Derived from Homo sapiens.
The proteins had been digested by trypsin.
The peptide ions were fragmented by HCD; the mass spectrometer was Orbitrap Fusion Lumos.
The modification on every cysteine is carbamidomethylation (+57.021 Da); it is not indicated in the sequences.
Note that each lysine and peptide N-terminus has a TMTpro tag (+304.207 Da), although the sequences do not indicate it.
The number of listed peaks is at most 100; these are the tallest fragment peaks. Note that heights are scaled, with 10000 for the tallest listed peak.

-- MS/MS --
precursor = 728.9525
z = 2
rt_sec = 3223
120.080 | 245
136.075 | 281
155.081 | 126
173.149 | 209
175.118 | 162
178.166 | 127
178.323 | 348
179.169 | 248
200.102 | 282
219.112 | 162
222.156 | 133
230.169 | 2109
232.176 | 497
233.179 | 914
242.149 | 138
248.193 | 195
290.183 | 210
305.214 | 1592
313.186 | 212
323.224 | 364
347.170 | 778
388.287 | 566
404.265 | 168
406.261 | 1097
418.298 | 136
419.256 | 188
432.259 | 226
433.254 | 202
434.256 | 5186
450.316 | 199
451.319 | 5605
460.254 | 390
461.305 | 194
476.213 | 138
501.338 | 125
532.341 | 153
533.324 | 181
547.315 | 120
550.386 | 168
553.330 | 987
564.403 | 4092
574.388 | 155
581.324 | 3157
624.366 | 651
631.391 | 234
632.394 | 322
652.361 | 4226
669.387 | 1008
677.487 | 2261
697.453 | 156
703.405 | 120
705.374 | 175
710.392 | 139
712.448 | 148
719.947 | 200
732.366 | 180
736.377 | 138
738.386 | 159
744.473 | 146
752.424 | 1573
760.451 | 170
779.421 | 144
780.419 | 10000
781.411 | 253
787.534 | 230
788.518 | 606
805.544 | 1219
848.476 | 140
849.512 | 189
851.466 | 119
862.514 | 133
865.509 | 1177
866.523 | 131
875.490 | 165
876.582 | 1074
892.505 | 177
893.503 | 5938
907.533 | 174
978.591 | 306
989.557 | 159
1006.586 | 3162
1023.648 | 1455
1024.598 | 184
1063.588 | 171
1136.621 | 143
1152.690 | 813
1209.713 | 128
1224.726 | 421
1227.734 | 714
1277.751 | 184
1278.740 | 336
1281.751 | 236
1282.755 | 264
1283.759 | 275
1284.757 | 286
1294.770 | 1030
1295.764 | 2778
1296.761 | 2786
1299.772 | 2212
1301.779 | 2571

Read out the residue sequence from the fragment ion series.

Precursor (2+) at m/z 728.9525: neutral mass 1455.890 Da.

y ions in order from the C-terminus, measured from water plus a proton (19.018):
y1 451.319: +432.301 = K(+304.21)
y2 564.403: +113.084 = L/I
y3 677.487: +113.084 = L/I
y4 805.544: +128.057 = Q
y5 876.582: +71.038 = A
y6 1023.648: +147.066 = F
The whole peptide (MH+) lies 433.25 above the last y ion, matching E with the terminal +304.21

From the N-terminus, the b series, with one proton (1.007) as its origin:
b1 434.256: +433.249 = E with the terminal +304.21
b2 581.324: +147.068 = F
b3 652.361: +71.037 = A
b4 780.419: +128.058 = Q
b5 893.503: +113.084 = L/I
b6 1006.586: +113.083 = L/I
Difference between MH+ less water and the last b ion: 432.30 = K(+304.21)

The peptide assignment is EFAQIIK, for which the calculated mass is 1455.895 Da. The ladders do not distinguish L from I.

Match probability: 0.95
Ion assignments: 780.419 [b4], 893.503 [b5], 451.319 [y1], 434.256 [b1], 652.361 [b3], 564.403 [y2], 1006.586 [b6], 581.324 [b2], 677.487 [y3], 305.214 [whole tag], 752.424 [a4], 1023.648 [y6], 805.544 [y4], 865.509 [a5], 406.261 [a1], 876.582 [y5], 553.330 [a2], 347.170 [int(FAQ)], 624.366 [a3], 788.518 [y4-NH3], 460.254 [int(FAQI)], 978.591 [a6], 200.102 [int(AQ)], 120.080 [immonium F], 787.534 [y4-H2O], 313.186 [int(AQI)], 719.947 [parent-H2O(2+)], 875.490 [b5-H2O], 219.112 [int(FA)], 989.557 [b6-NH3], 242.149 [int(QI)]